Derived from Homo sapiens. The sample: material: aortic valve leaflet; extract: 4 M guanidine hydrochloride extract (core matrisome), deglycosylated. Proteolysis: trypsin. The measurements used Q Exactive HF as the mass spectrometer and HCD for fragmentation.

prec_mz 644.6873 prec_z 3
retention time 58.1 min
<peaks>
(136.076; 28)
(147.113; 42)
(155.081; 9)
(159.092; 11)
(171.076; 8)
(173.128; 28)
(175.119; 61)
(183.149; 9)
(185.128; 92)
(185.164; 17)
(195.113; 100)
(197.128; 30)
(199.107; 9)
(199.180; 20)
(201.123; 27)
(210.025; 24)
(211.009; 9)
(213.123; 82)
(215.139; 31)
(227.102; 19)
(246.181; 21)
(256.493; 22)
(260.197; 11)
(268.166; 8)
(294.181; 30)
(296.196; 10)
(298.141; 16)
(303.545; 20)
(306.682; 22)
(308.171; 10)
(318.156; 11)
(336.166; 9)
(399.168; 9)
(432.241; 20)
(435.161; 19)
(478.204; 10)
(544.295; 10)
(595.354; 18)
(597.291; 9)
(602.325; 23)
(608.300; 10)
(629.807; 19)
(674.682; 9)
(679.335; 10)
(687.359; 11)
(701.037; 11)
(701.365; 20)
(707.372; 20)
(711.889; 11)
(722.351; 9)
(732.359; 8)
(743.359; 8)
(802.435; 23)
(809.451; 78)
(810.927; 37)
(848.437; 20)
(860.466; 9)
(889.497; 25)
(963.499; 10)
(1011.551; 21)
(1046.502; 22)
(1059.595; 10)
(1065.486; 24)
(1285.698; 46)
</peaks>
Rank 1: [Delta:H(2)C(2)]-VSVPTHPEAVGDASLTVVK
Chance of being right: 0.85
Other candidates: another sequence or form - 0.15
Error: +1.9 ppm; Share of listed intensity explained: 48%; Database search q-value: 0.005; Protein: Versican core protein (VCAN, P13611); Protein positions: 101-119; Order not shown by the fragments: V1-S2, P4-T5, P7-E8, A9-V10, G11-D12, A13-T16
Explained peaks: 147.113: y1 | 173.128: y3 2+ | 185.128: a2 | 195.113: b2-H2O | 197.128: internal VP | 199.107: internal PT | 201.123: internal SL | 213.123: b2 | 215.139: y4-NH3 2+ | 227.102: internal PE | 246.181: y2 | 294.181: b3-H2O | 298.141: internal PEA | 318.156: internal PTH-H2O | 336.166: internal PTH | 608.300: b12 2+ | 711.889: y14 2+ | 810.927: y16 2+ | 860.466: y17 2+ | 889.497: y9 | 1059.595: y11 | 1285.698: y13